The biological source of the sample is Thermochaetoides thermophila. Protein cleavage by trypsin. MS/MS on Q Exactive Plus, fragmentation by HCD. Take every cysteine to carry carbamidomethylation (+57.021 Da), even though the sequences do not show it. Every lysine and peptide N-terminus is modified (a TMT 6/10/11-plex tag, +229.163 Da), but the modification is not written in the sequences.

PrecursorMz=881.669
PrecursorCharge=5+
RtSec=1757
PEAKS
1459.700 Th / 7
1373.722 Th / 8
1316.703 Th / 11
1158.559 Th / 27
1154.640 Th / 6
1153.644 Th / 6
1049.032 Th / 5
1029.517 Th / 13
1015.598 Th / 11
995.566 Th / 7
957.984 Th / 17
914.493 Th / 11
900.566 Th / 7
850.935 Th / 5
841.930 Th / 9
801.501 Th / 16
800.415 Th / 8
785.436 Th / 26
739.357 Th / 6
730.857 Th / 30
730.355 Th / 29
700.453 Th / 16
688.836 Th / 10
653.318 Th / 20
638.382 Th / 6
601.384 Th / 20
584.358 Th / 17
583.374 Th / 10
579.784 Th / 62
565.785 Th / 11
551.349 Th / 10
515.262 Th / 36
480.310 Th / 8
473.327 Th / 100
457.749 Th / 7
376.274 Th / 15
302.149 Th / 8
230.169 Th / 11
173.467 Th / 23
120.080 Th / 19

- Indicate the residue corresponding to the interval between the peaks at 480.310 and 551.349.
  Taking the difference yields 71.039, in agreement with alanine (A), residue mass 71.037.

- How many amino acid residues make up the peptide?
  It contains 35 residues.

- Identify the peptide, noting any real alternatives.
  HIASFEDEFATLPGDASKPISAYGPETVDVTVQPK
Assignment confidence: near certain
Also possible: none found

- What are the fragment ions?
  y1 +K 376.274; y2 +P 473.327; y3 +Q 601.384; y4 +V 700.453; y5 +T 801.501; y6 +V 900.566; y7 +D 1015.598; b2 +HI 480.310; b3 +A 551.349; b4 +S 638.382; b6 +FE 914.493; b6 2+ 457.749; b7 +D 1029.517; b7 2+ 515.262; b8 +E 1158.559; b8 2+ 579.784; b9 2+ +F 653.318; b10 2+ +A 688.836; b11 2+ +T 739.357; y3-H2O 583.374; y3-NH3 584.358; b11-H2O 1459.700; b11-H2O 2+ 730.355; PGDASK internal 785.436; immonium F 120.080; cleaved tag 230.169; b11-H2O 2+ isotope 730.857

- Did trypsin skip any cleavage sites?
  Missed sites: 0.

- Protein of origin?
  Elongation factor 1-beta (CTHT_0047780, G0SAU1, Chaetomium thermophilum), residues 59 to 93.